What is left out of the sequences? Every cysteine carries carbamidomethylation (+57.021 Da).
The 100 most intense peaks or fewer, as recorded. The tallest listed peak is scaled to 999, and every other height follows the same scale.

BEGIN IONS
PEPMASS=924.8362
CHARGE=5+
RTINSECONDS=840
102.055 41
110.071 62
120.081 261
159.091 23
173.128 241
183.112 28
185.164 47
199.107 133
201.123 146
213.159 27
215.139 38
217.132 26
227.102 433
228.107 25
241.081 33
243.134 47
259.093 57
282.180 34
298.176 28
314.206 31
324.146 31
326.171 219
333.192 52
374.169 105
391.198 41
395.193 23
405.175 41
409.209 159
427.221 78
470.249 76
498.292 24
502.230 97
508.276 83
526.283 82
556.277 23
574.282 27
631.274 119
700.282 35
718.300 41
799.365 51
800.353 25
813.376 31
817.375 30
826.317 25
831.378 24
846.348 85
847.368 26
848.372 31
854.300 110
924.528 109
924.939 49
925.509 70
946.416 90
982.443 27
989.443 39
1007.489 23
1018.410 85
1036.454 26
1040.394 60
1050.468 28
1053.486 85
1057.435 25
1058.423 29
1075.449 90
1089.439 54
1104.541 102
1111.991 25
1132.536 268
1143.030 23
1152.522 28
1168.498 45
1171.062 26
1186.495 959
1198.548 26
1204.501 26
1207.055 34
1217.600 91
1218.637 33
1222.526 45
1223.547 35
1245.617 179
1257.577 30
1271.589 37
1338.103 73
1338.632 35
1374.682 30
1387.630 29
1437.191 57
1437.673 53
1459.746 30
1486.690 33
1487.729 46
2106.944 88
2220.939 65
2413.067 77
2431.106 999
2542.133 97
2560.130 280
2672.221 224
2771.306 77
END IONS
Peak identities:
- 333.192: y2
- 470.249: y3
- 846.348: y6
- 1018.410: y8
- 1089.439: y9
- 1186.495: y10
- 1053.486: y18++
- 2220.939: y19
- 2431.106: y21
- 2560.130: y22
- 1437.191: y25++
- 1486.690: y26++
- 201.123: b2
- 298.176: b3
- 427.221: b4
- 574.282: b5
- 831.378: b7
- 1168.498: y10-H2O
- 2413.067: y21-H2O
- 1207.055: y21-H2O++
- 2542.133: y22-H2O
- 1271.589: y22-H2O++
- 183.112: b2-H2O
- 409.209: b4-H2O
- 556.277: b5-H2O
- 813.376: b7-H2O
- 1257.577: b11-H2O
- 173.128: a2
- 185.164: int. VI-CO
- 199.107: int. PE-CO
- 213.159: int. VI
- 215.139: int. IE-CO
- 227.102: int. PE
- 241.081: int. EE-H2O
- 243.134: int. IE
- 259.093: int. EE
- 282.180: int. IPA
- 314.206: int. TVI
- 324.146: int. HW
- 326.171: int. PEV
- 374.169: int. PEF
- 405.175: int. EFQ
- 502.230: int. PEFQ
- 526.283: int. PEVTV
- 631.274: int. PEFQE
- 718.300: int. PEFQES
- 102.055: E immonium
- 110.071: H immonium
- 120.081: F immonium
- 159.091: W immonium
- 228.107: int. PE iso1
Sequence: SLPEFQESVEEFPEVTVIEPLDEEARPSHIPAGDCSEHWK - 0.90
PTMs: only the fixed ones
Theoretical neutral mass: 4619.1439 Da
Backbone bonds with an ion: 17 of 39
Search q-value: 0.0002
Order not fixed by the main ion series: S1-L2, Q6-E7, S8-E14, T16-I18, P20-L21, E23-I30, G33-D34, C35-E37, W39-K40

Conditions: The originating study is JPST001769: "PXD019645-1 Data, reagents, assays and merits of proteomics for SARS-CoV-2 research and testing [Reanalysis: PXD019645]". For digestion, trypsin was used. Acquisition instrument: Orbitrap Fusion Lumos.